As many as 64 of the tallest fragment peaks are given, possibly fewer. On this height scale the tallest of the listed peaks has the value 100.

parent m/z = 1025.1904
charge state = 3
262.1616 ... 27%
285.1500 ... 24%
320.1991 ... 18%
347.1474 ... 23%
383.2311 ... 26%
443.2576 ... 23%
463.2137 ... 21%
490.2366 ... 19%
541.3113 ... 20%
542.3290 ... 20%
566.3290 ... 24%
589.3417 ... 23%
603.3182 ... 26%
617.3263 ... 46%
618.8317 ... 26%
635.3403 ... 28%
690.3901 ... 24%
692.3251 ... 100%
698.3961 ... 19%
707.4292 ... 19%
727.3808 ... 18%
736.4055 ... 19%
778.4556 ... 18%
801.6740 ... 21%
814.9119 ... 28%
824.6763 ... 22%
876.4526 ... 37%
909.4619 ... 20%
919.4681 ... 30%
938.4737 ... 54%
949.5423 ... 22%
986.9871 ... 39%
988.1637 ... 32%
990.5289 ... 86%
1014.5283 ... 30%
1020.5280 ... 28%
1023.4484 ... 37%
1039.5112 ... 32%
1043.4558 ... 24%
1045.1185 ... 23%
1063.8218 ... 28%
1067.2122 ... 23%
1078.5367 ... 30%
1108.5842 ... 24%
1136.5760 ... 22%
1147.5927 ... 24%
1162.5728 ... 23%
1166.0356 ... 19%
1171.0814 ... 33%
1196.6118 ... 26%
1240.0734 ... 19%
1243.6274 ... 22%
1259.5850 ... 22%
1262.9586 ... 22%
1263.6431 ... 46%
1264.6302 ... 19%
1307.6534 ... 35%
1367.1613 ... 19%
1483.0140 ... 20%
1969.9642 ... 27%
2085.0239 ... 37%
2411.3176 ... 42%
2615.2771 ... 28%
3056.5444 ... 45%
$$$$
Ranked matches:
#1 LFSLSSVEQLDQVHGSNEIPDVYIVER - 0.60
Labelled peaks: y6 (778.4556) | y8 (990.5289) | y17 (1969.9642) | y22(2+) (1263.6431) | y24(3+) (909.4619) | y25(3+) (938.4737) | b6 (635.3403) | y7-NH3 (876.4526) | y16-NH3(2+) (919.4681) | b4-H2O (443.2576) | b6-H2O (617.3263) | a3 (320.1991)

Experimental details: Organism of origin: Mus musculus. The proteins underwent trypsin digestion. What were the spectra measured on? timsTOF Pro. Peaks come from MaxQuant's processed lists, in which most multiply charged fragments are given as 1+.